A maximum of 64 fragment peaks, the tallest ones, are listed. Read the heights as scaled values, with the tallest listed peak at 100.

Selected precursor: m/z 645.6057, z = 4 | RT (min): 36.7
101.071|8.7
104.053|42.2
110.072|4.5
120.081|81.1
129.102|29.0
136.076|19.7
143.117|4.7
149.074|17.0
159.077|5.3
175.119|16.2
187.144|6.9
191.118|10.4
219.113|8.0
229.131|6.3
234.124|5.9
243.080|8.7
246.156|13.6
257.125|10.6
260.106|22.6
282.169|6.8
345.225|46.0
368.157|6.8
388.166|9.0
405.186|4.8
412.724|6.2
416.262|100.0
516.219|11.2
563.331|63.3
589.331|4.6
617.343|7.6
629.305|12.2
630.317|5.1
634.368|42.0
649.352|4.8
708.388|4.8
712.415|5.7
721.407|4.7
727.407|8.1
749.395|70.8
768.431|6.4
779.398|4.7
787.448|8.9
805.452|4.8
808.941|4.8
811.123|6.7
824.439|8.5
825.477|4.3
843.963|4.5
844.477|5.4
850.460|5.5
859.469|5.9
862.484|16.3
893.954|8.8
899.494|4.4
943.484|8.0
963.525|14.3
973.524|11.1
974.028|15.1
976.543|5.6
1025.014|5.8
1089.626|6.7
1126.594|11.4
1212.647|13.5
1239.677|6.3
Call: MQQQILDKNIKLYTIDAFAVAR
Chance of being right: 0.99
Modified residues: none | Error: -0.2 ppm | Intensity explained: 78% | Bonds covered: 16 of 21 | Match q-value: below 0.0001 | Source protein: Pyruvate flavodoxin/ferredoxin oxidoreductase domain protein (Amuc_0799, B2UQ98) | Position in protein: 542-563 | Protein's organism: Akkermansia muciniphila
Peak identities:
101.07 Q immonium
104.05 M immonium
120.08 F immonium
136.08 Y immonium
175.12 y1
191.12 internal AF-CO
219.11 internal AF
229.13 y2-NH3
243.08 b2-NH3
246.16 y2
257.13 internal QQ
260.11 b2
282.17 y5++
345.23 y3
388.17 b3
416.26 y4
516.22 b4
563.33 y5
617.34 y6-NH3
629.31 b5
634.37 y6
649.35 b16+++
727.41 b12++
749.40 y7
808.94 b13++
850.46 b14-H2O++
859.47 b14++
862.48 y8
963.53 y9
973.52 b16++
974.03 b16++ isotope
1126.59 y10
1212.65 b10
1239.68 y11

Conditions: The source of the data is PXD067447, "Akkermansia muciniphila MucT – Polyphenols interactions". Sample source (organism): Akkermansia muciniphila ATCC BAA-835. Experimental condition: strain: MucT (ATCC BAA-835); material: cells; medium: basal medium; treatment: vehicle control; time: 12 h. The peptides result from digestion with trypsin. These are HCD spectra acquired on Orbitrap Exploris 480.